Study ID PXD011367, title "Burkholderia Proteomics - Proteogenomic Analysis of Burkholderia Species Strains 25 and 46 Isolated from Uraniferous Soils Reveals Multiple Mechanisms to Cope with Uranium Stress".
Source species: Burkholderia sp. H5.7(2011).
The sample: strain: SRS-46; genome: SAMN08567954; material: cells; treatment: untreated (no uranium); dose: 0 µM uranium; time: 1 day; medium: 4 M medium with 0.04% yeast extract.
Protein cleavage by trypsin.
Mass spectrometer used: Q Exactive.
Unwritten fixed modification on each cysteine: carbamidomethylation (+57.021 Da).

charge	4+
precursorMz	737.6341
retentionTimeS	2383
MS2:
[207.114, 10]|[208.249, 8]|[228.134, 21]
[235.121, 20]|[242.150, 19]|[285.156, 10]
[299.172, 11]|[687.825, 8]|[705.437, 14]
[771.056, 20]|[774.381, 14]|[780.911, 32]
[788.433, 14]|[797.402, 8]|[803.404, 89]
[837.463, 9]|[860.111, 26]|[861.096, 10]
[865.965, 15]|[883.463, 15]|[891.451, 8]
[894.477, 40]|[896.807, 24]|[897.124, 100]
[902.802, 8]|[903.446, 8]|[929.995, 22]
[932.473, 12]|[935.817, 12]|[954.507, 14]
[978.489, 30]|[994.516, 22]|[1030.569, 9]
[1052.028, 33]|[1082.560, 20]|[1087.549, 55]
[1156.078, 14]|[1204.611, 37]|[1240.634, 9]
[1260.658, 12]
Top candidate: AAVQGLPHADEAGGLSGRPVFEASNEVIR, very high, 99%
Chemical formula: C127H203N39O42
Mass error: +4.2 ppm
Explained intensity: 63%
Cleavages seen: 15 of 28
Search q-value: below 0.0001
Protein match: Dihydroorotate dehydrogenase (quinone) (pyrD, A0A107F8L4)
Stretches of unproven order: G5-L6, S16-R18, P19-E22, A23-R29
Peak labels: 228.134 int(VQ); 235.121 int(PH); 242.150 b(3); 285.156 int(VQG); 299.172 int(AVQ); 771.056 y(22)^3; 780.911 y(14)^2; 788.433 y(7); 803.404 y(23)^3; 837.463 y(15)^2; 860.111 y(25)^3; 865.965 y(16)^2; 894.477 y(17)^2; 902.802 y(26)^3; 929.995 y(18)^2; 935.817 y(27)^3; 994.516 y(19)^2; 1052.028 y(20)^2; 1087.549 y(21)^2; 1156.078 y(22)^2; 1204.611 y(23)^2; 1260.658 y(11)